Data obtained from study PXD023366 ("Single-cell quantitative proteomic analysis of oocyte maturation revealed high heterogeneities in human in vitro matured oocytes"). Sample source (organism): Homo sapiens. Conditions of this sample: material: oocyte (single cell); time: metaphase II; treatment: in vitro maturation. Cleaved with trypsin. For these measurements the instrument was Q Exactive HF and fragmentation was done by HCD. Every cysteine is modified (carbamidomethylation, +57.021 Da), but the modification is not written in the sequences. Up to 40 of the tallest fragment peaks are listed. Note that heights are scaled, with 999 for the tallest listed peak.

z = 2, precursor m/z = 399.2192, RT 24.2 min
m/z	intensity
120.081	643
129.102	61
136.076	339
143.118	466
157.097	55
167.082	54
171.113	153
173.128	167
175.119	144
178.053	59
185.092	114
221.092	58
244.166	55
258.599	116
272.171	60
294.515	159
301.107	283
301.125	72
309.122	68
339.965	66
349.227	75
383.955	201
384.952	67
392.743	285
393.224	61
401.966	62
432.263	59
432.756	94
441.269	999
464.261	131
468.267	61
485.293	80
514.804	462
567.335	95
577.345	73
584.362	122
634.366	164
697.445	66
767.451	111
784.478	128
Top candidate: YGLAAFR [0.99]
Mods: none
Formula: C38H56N10O9
Monoisotopic mass: 796.4232 Da
Precursor mass error: +0.8 ppm
Matched intensity: 24%
Bond coverage: 5 of 6
Source protein: Regulator of G-protein signaling 2 (RGS2, P41220)
Location: 92-98
Protein's organism: Homo sapiens
Ion assignments: 120.081: F immonium, 136.076: Y immonium, 634.366: y6, 175.119: y1, 464.261: y4, 577.345: y5, 393.224: y3, 221.092: b2